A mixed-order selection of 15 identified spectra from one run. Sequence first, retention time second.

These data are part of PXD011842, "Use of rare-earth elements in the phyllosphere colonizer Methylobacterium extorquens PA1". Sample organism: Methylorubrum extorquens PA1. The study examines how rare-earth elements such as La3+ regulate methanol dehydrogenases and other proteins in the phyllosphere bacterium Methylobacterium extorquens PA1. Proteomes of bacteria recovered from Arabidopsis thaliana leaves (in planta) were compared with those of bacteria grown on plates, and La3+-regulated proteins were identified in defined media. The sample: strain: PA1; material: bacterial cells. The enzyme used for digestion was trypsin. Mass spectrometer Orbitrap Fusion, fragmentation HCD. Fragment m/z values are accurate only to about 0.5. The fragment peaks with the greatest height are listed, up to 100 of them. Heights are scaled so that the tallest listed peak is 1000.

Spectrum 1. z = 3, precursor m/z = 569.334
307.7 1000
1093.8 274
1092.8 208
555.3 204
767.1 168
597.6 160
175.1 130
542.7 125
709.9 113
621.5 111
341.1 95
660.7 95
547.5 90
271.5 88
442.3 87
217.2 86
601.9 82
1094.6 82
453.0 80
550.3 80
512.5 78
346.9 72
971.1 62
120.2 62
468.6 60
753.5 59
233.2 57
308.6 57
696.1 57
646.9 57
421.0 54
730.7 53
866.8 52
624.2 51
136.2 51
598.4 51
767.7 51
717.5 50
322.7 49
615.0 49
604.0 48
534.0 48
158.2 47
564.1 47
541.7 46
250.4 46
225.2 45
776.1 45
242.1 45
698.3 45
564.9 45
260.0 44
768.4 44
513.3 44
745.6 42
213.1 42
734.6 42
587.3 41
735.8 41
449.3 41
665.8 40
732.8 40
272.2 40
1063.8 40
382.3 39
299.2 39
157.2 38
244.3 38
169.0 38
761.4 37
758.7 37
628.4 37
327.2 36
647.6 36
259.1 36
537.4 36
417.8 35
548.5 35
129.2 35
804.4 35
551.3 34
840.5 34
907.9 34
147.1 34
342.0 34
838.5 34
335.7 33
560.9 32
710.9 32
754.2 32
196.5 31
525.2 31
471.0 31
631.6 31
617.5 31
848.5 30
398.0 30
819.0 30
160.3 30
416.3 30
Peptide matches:
- WRRDPEIGVPLVLR 99%
Fragment ions: [(175.1, "y1"), (307.7, "b4^2"), (555.3, "b9^2"), (597.6, "y5"), (598.4, "y5 iso1"), (660.7, "b11^2"), (709.9, "b12^2"), (753.5, "y7"), (840.5, "b6"), (866.8, "y8"), (1092.8, "y10")]
Recorded at 57.1 min

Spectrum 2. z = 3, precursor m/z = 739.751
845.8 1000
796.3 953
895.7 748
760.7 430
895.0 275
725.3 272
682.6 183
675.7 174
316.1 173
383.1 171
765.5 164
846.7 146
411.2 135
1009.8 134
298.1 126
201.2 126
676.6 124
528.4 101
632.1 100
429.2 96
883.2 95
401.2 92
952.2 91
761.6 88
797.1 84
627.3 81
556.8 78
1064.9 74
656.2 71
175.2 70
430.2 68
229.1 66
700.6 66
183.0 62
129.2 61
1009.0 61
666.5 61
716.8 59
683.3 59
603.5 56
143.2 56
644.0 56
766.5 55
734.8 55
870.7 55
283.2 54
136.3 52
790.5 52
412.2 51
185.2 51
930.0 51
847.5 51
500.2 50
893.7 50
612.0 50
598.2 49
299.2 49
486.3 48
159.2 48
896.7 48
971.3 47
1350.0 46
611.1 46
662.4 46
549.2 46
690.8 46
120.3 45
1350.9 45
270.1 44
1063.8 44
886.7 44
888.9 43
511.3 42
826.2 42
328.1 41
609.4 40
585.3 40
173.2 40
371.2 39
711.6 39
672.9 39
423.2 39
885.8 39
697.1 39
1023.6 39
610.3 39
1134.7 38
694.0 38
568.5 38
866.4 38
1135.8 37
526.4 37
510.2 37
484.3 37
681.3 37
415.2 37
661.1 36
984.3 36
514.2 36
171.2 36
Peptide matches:
- EADIVVAAVSGAAGLKPTHAALR 99%
Fragment ions: [(173.2, "a2"), (175.2, "y1"), (201.2, "b2"), (316.1, "b3"), (401.2, "a4"), (411.2, "b4-H2O"), (412.2, "b4-H2O iso1"), (429.2, "b4"), (528.4, "b5"), (603.5, "y12^2"), (609.4, "b6-H2O"), (627.3, "b6"), (632.1, "y13^2"), (675.7, "y14^2"), (725.3, "y15^2"), (760.7, "y16^2"), (765.5, "y7"), (796.3, "y17^2"), (826.2, "b18^2"), (845.8, "y18^2"), (893.7, "y8"), (895.0, "y19^2 or b19^2"), (1063.8, "y10"), (1134.7, "y11"), (1350.0, "y14"), (1350.9, "y14 iso1")]
Recorded at 63.1 min

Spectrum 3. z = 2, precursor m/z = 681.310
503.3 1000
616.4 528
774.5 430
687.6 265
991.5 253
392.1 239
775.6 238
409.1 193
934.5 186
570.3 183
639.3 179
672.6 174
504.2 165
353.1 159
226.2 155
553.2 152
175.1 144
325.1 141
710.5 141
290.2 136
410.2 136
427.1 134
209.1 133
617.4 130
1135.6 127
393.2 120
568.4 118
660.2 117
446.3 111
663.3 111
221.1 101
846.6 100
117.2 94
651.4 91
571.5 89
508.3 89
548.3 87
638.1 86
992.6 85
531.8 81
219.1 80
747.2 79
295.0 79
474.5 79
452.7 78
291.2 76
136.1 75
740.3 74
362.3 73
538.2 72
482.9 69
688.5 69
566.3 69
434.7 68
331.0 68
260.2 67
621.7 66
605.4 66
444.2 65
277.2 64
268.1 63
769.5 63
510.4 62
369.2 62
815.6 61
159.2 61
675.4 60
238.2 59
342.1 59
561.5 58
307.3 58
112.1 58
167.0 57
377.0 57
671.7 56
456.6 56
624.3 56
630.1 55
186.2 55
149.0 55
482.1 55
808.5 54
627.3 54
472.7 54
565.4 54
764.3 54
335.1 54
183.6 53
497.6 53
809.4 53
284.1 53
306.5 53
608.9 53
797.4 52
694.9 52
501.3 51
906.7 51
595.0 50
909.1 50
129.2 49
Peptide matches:
- EPGSGC(+57.02)SAIGGVDR 99%
Fragment ions: [(175.1, "y1"), (209.1, "b2-H2O"), (284.1, "b3"), (290.2, "y2"), (353.1, "b4-H2O"), (446.3, "y4"), (503.3, "y5"), (504.2, "y5 iso1"), (568.4, "y12^2"), (570.3, "b6-H2O"), (571.5, "b6-H2O iso1"), (616.4, "y6"), (617.4, "y6 iso1"), (672.6, "precursor-H2O^2"), (675.4, "b7"), (687.6, "y7"), (688.5, "y7 iso1"), (774.5, "y8"), (775.6, "y8 iso1"), (934.5, "y9"), (991.5, "y10"), (992.6, "y10 iso1"), (1135.6, "y12")]
Recorded at 29.5 min

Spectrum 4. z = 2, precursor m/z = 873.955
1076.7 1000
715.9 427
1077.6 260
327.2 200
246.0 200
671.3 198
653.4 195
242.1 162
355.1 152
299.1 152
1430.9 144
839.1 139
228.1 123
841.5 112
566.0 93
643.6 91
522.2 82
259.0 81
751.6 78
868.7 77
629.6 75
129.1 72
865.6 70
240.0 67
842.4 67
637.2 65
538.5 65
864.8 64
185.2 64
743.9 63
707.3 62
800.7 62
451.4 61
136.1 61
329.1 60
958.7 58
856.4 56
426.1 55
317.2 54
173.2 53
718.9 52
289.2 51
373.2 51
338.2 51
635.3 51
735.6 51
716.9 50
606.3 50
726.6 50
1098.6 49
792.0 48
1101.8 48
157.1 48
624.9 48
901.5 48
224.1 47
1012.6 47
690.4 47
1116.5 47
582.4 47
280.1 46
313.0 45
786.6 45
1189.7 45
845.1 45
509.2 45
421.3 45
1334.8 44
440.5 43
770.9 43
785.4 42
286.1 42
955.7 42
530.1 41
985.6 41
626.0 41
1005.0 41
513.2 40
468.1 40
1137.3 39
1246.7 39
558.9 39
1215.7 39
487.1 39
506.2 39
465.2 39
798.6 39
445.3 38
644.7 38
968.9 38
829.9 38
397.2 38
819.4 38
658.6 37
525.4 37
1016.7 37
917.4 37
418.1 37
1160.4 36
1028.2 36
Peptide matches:
- SGTAPSGLPAATVADLYR 99%
Fragment ions: [(136.1, "immonium Y"), (157.1, "y1-H2O"), (228.1, "b3-H2O"), (246.0, "b3"), (289.2, "a4"), (299.1, "b4-H2O"), (317.2, "b4"), (338.2, "y2"), (566.0, "y4"), (637.2, "y5"), (653.4, "b8-H2O"), (671.3, "b8"), (715.9, "y14^2"), (819.4, "y7-H2O"), (839.1, "b10"), (1076.7, "y10"), (1077.6, "y10 iso1"), (1189.7, "y11"), (1246.7, "y12"), (1430.9, "y14")]
Recorded at 68.8 min

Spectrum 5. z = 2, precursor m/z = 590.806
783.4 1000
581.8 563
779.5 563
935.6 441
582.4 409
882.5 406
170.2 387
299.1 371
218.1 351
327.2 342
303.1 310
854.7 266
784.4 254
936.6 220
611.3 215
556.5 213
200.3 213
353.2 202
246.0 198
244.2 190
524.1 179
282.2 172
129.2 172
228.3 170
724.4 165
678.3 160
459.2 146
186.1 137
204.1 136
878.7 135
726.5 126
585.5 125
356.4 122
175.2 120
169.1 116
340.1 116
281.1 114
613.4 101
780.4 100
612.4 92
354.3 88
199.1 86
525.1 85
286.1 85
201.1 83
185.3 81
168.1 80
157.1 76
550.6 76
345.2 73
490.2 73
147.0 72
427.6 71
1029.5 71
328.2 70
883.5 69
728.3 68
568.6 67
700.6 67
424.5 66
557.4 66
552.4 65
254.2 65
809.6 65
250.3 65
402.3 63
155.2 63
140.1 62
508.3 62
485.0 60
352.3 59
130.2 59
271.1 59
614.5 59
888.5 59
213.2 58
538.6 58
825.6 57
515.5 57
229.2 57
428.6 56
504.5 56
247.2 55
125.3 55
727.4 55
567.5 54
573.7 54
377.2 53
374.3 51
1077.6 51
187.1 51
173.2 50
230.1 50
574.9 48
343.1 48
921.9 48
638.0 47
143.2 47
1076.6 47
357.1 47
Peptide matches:
- NMGVTAVYTPK 99%
Fragment ions: [(218.1, "a2"), (244.2, "y2"), (246.0, "b2"), (286.1, "b3-NH3"), (303.1, "b3"), (327.2, "y3-H2O"), (345.2, "y3"), (374.3, "a4"), (402.3, "b4"), (508.3, "y4"), (581.8, "precursor-H2O^2"), (678.3, "y6"), (779.5, "y7"), (780.4, "y7 iso1"), (935.6, "y9"), (936.6, "y9 iso1")]
Recorded at 42.8 min

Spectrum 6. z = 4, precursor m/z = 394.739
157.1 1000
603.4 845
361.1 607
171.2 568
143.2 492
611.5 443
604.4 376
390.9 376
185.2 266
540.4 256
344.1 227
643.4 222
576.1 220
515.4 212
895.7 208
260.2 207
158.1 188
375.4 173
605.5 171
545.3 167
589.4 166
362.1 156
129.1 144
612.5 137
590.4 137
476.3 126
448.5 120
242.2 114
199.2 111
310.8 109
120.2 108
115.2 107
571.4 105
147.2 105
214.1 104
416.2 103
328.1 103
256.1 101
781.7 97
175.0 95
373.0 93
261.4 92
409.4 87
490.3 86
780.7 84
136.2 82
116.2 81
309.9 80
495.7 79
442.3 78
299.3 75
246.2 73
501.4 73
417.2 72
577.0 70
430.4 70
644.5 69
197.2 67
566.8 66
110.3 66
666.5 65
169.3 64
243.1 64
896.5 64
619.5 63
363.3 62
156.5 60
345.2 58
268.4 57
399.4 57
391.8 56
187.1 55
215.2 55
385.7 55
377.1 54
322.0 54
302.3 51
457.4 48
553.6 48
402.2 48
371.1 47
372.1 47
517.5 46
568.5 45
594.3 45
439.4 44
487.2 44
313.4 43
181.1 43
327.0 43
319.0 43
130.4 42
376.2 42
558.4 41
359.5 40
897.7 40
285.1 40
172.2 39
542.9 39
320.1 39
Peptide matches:
- LAAVAAAIDHKLNIR 99%
Fragment ions: [(157.1, "a2 or y1-H2O"), (175.0, "y1"), (185.2, "b2"), (256.1, "b3"), (402.2, "y3"), (448.5, "y7^2"), (515.4, "y4"), (540.4, "y9^2"), (568.5, "b7"), (576.1, "y10^2"), (611.5, "y11^2"), (643.4, "y5"), (644.5, "y5 iso1"), (780.7, "y6"), (895.7, "y7"), (896.5, "y7 iso1")]
Recorded at 48.1 min

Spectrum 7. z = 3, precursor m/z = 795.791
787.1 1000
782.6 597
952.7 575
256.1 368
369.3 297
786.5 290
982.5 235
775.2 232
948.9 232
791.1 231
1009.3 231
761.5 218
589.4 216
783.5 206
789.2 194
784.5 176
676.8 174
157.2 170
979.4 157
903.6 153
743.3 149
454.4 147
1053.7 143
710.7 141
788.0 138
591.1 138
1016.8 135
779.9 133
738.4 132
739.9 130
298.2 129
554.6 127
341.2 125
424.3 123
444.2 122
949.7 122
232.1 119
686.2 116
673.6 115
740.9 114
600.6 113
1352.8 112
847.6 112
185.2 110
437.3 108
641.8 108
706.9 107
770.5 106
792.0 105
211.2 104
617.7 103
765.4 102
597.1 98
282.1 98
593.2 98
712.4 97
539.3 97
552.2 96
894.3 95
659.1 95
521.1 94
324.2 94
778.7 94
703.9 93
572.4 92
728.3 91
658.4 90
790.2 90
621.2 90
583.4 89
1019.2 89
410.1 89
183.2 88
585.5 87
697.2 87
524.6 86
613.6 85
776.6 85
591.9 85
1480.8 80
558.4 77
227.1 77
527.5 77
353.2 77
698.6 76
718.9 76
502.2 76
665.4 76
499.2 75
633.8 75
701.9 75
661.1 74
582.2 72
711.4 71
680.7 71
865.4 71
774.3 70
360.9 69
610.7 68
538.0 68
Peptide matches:
- ALALLPLAAAGAWIAWSHLGLNR 99%
Fragment ions: [(157.2, "a2 or y1-H2O"), (185.2, "b2"), (256.1, "b3"), (369.3, "b4"), (527.5, "y9^2"), (572.4, "y5"), (610.7, "b13^2"), (676.8, "y11^2"), (712.4, "y12^2"), (776.6, "y14^2"), (847.6, "y16^2"), (952.7, "y18^2"), (982.5, "y8"), (1009.3, "y19^2"), (1053.7, "y9"), (1352.8, "y11"), (1480.8, "y13")]
Recorded at 109.0 min

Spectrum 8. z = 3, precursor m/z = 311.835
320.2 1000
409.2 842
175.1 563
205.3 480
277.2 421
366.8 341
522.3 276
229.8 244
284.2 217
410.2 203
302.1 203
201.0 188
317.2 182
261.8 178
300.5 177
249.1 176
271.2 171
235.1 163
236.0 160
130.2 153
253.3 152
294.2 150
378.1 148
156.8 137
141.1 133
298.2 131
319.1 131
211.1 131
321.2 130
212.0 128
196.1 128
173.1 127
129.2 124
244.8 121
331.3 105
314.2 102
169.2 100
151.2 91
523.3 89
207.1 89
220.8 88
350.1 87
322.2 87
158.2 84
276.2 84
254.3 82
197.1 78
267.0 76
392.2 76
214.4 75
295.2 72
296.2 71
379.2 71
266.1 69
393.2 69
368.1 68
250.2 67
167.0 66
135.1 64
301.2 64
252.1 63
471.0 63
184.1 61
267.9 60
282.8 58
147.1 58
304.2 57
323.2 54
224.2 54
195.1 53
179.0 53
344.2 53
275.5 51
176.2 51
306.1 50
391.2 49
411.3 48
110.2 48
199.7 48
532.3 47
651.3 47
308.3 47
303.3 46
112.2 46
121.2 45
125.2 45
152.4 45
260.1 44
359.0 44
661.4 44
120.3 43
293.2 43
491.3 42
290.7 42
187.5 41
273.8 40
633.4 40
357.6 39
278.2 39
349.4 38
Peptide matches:
- NPAELPHR 99%
Fragment ions: [(175.1, "y1"), (205.3, "y3^2"), (261.8, "y4^2"), (294.2, "y2-H2O"), (409.2, "y3"), (522.3, "y4"), (523.3, "y4 iso1"), (651.3, "y5")]
Recorded at 14.5 min

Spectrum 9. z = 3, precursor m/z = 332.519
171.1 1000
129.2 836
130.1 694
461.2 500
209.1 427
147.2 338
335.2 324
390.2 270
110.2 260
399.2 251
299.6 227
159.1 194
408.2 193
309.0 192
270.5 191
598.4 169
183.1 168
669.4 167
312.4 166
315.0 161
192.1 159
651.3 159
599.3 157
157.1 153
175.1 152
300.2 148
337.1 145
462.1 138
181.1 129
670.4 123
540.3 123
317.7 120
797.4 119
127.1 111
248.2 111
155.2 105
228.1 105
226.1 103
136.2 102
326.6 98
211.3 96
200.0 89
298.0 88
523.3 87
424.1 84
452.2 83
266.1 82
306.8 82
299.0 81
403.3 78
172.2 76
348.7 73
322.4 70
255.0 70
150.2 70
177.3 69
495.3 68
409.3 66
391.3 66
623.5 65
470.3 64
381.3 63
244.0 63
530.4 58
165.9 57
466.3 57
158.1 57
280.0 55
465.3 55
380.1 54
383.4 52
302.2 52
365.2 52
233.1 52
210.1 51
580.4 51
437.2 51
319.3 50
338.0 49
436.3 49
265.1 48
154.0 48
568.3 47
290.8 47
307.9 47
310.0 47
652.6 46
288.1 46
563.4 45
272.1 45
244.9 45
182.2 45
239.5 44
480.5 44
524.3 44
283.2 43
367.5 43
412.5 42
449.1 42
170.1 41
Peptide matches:
- VVGAAHAGWK 99%
Fragment ions: [(110.2, "immonium H"), (129.2, "y1-H2O"), (147.2, "y1"), (159.1, "immonium W"), (171.1, "a2"), (181.1, "b2-H2O"), (228.1, "a3"), (299.6, "y5^2 or y9^3"), (335.2, "y6^2"), (390.2, "y3"), (391.3, "y3 iso1"), (399.2, "y8^2"), (461.2, "y4"), (462.1, "y4 iso1"), (598.4, "y5"), (669.4, "y6"), (797.4, "y8")]
Recorded at 15.6 min

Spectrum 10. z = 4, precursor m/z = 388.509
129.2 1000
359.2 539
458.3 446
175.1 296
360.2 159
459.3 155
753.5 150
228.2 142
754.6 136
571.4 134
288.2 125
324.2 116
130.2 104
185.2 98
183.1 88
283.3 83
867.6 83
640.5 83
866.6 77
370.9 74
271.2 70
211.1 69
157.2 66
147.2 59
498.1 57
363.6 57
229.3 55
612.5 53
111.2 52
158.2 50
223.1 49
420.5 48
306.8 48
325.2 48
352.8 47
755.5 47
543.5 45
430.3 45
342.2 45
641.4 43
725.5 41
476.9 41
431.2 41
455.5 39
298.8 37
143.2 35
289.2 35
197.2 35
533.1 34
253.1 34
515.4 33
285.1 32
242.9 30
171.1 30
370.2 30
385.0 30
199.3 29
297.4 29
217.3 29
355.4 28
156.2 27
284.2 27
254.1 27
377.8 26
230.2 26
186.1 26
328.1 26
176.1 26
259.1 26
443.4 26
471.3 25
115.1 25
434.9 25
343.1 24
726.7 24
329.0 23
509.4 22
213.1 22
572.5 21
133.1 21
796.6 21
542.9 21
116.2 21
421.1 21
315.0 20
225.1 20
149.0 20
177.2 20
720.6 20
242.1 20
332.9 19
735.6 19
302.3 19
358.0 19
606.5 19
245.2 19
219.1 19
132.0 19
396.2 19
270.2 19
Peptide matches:
- VKPGKFPLLLVALR 99%
Fragment ions: [(175.1, "y1"), (211.1, "b2-NH3"), (228.2, "b2"), (288.2, "y2"), (359.2, "y3"), (360.2, "y3 iso1"), (458.3, "y4"), (459.3, "y4 iso1"), (571.4, "y5"), (572.5, "y5 iso1"), (867.6, "b8")]
Recorded at 65.5 min

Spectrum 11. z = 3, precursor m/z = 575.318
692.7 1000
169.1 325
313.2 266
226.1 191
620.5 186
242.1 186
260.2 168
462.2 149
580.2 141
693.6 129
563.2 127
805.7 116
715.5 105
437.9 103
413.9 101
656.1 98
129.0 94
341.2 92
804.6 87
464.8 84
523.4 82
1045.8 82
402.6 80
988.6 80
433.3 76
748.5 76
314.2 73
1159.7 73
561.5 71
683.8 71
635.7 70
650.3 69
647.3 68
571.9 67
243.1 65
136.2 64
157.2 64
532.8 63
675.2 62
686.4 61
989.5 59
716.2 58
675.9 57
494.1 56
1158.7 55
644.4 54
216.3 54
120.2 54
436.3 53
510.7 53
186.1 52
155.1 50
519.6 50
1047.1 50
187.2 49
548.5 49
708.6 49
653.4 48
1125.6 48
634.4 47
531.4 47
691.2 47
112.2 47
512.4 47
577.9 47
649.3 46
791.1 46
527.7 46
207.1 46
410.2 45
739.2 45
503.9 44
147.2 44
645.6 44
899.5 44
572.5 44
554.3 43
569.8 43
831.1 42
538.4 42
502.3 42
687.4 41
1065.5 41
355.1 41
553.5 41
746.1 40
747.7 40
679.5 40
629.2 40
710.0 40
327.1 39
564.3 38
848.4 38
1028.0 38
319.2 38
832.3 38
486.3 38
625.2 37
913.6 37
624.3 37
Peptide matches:
- SGPVPQLGPSPGFKDLK 99%
Fragment ions: [(129.0, "y1-H2O"), (147.2, "y1"), (242.1, "b3"), (260.2, "y2"), (313.2, "a4"), (341.2, "b4"), (402.6, "y7^2"), (462.2, "y13^3"), (523.4, "y10^2"), (580.2, "y11^2"), (650.3, "y5"), (692.7, "y13^2"), (804.6, "y7"), (988.6, "y9"), (989.5, "y9 iso1"), (1045.8, "y10"), (1158.7, "y11")]
Recorded at 54.2 min

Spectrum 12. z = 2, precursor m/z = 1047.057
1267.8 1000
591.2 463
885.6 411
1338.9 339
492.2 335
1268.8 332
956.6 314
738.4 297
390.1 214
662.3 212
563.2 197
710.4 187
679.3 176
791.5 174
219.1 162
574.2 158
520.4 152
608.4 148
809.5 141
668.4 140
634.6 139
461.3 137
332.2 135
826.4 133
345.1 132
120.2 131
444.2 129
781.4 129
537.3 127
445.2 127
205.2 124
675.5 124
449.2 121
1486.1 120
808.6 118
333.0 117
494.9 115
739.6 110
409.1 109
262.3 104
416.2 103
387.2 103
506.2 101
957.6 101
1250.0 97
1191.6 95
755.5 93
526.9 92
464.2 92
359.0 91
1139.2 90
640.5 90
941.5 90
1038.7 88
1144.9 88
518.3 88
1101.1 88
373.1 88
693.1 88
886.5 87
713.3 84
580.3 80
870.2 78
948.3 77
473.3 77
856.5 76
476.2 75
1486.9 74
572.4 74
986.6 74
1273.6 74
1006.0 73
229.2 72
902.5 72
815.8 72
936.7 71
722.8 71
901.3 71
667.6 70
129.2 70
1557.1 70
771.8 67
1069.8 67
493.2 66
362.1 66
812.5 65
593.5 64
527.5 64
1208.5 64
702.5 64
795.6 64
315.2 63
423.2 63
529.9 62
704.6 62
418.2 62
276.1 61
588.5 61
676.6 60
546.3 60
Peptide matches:
- FGANFAFAPTLAPLTEINAK 99%
Fragment ions: [(129.2, "y1-H2O"), (205.2, "b2"), (276.1, "b3"), (315.2, "y3-NH3"), (332.2, "y3"), (362.1, "a4"), (373.1, "b4-NH3"), (390.1, "b4"), (520.4, "b5-NH3"), (537.3, "b5"), (574.2, "y5"), (580.3, "a6"), (591.2, "b6-NH3"), (608.4, "b6"), (634.6, "y12^2"), (675.5, "y6"), (676.6, "y6 iso1"), (738.4, "b7-NH3"), (755.5, "b7"), (808.6, "b8-H2O"), (809.5, "b8-NH3"), (826.4, "b8"), (885.6, "y8"), (886.5, "y8 iso1"), (956.6, "y9"), (957.6, "y9 iso1"), (1069.8, "y10"), (1191.6, "b12-NH3"), (1208.5, "b12"), (1267.8, "y12"), (1268.8, "y12 iso1"), (1338.9, "y13"), (1486.1, "y14"), (1486.9, "y14 iso1")]
Recorded at 98.6 min

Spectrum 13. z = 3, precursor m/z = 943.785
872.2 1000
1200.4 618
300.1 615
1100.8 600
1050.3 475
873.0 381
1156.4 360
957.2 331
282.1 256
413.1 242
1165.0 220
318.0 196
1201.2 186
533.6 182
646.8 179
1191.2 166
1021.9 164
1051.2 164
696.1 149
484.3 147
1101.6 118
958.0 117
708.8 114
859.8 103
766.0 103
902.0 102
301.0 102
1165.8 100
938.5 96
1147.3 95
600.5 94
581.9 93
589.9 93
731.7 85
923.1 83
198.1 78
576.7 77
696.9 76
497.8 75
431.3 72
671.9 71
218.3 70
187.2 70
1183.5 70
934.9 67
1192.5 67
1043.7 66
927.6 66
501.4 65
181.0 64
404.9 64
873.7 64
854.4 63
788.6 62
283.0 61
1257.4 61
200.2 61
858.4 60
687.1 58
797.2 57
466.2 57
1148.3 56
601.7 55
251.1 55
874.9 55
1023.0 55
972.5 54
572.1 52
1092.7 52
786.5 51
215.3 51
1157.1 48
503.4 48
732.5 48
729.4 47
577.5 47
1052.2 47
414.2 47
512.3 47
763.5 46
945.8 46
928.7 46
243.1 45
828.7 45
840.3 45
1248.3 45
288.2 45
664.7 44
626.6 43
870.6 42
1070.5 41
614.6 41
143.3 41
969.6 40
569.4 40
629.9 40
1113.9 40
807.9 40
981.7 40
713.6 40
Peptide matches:
- DTTIAQTGEGIPDDSGRPVQVDETEAK 99%
Fragment ions: [(218.3, "y2"), (300.1, "b3-H2O"), (318.0, "b3"), (413.1, "b4-H2O"), (414.2, "b4-H2O iso1"), (484.3, "b5-H2O"), (581.9, "y16^3"), (708.8, "y13^2"), (766.0, "y14^2"), (872.2, "y16^2"), (957.2, "y18^2"), (1021.9, "y19^2"), (1050.3, "y20^2"), (1070.5, "b11-NH3"), (1100.8, "y21^2"), (1165.0, "y22^2"), (1200.4, "y23^2")]
Recorded at 51.6 min

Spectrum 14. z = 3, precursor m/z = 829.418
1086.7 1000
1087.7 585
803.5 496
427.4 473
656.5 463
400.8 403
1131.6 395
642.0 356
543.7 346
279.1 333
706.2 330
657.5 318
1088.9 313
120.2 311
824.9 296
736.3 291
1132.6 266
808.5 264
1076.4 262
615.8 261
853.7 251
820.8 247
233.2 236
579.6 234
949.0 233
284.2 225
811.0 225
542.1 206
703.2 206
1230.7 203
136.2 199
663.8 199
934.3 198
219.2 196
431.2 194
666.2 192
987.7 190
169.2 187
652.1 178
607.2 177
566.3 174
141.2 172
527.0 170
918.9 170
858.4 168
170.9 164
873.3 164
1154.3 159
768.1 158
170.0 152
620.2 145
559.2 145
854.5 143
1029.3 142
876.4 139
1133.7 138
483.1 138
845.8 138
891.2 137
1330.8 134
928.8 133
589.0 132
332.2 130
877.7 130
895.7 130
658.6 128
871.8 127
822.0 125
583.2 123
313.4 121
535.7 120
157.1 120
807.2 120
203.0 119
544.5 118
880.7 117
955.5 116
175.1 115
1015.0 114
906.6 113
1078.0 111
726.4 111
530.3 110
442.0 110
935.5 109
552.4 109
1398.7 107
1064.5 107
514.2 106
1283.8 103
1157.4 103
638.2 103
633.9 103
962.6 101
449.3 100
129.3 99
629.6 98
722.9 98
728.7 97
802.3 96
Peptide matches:
- HADLGPDFYDVVAPADFPSAILR 99%
Fragment ions: [(120.2, "immonium F"), (136.2, "immonium Y"), (175.1, "y1"), (219.2, "b4^2"), (427.4, "b8^2"), (566.3, "b10^2"), (579.6, "y11^2"), (615.8, "b11^2"), (656.5, "y6"), (706.2, "b7"), (736.3, "y14^2"), (803.5, "y7"), (853.7, "b8"), (854.5, "b8 iso1"), (891.2, "y16^2"), (949.0, "y17^2"), (1086.7, "y10"), (1087.7, "y10 iso1"), (1131.6, "b10"), (1132.6, "b10 iso1"), (1230.7, "b11")]
Recorded at 98.5 min

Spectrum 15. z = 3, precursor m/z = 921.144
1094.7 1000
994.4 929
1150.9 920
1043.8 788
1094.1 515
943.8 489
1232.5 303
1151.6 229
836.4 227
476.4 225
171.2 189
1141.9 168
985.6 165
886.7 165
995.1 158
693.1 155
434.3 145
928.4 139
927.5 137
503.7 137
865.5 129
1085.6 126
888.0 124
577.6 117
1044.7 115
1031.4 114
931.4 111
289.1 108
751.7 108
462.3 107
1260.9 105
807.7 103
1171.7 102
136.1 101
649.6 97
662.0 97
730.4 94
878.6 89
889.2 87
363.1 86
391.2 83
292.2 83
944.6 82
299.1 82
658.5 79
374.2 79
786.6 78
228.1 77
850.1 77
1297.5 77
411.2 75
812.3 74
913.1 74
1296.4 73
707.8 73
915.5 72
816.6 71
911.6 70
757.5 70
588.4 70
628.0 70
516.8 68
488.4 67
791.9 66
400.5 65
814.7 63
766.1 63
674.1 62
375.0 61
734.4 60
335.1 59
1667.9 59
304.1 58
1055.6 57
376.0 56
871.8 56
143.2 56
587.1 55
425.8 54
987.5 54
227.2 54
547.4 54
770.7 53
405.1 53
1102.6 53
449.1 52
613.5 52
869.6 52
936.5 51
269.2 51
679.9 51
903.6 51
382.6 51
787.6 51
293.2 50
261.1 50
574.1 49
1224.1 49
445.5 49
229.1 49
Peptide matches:
- VAAGYLTVTNTGTEPDRLTGGAIEAAGR 99%
Fragment ions: [(136.1, "immonium Y"), (143.2, "a2"), (171.2, "b2"), (299.1, "b4"), (374.2, "y4"), (434.3, "a5"), (462.3, "b5"), (807.7, "y16^2"), (836.4, "y17^2"), (886.7, "y18^2"), (943.8, "y19^2"), (994.4, "y20^2"), (1043.8, "y21^2"), (1094.1, "y22^2"), (1150.9, "y23^2"), (1171.7, "y12"), (1232.5, "y24^2"), (1260.9, "y25^2"), (1296.4, "y26^2")]
Recorded at 63.4 min